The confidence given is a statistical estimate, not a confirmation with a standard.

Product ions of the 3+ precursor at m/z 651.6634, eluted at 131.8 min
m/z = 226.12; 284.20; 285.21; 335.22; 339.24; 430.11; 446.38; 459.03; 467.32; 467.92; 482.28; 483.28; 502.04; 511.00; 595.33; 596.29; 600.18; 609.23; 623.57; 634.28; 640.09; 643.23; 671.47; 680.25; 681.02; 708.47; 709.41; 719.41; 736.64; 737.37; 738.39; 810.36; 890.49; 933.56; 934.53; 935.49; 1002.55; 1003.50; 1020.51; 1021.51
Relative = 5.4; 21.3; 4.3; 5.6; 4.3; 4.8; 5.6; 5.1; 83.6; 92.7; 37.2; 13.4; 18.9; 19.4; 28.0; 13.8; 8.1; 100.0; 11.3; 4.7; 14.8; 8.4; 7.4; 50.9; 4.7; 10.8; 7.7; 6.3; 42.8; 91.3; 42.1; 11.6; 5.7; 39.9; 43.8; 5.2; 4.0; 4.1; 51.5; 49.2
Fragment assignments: [(335.22, "y2 +C(+57.02)R"), (482.28, "y3 +F"), (595.33, "y4 +I"), (708.47, "y5 +I"), (933.56, "y7 +PQ"), (467.32, "y7 2+"), (609.23, "y10 2+ +PGE"), (737.37, "b5"), (1020.51, "b8 +PGE"), (511.00, "b8 2+"), (623.57, "b10 2+ +PQ"), (680.25, "b11 2+ +I"), (736.64, "b12 2+ +I"), (810.36, "b13 2+ +F"), (719.41, "b5-H2O"), (1002.55, "b8-H2O"), (502.04, "b8-H2O 2+"), (600.18, "y10-H2O 2+ or y10-NH3 2+"), (483.28, "y3 iso1"), (596.29, "y4 iso1"), (738.39, "b5 iso1")]
Interpretation: (+229.16)-TDFGSPGEPQIIFC(+57.02)R
Conf.: near certain
Elemental formula: C84[13C]4H134N21[15N]O26S; Mass error: +1.0 ppm; Bond coverage: 6 of 14; Organism: Homo sapiens; Observed mass: 1951.968 Da

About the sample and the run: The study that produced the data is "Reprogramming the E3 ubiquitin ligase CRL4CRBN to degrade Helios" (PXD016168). Taxon: Homo sapiens. Experimental condition: run type: fraction series; strain: Jurkat; material: cells; health: T-cell acute lymphoblastic leukemia cell line; time: 4 hours; tmt channels: vehicle (DMSO) x3, ALV1 1 µM, ALV2 1 µM; fraction: 10. Enzymatic digestion was performed using trypsin. Peptides were fragmented with CID and the spectra were recorded on Orbitrap Fusion Lumos. Expect fragment mass errors of up to 0.5 m/z.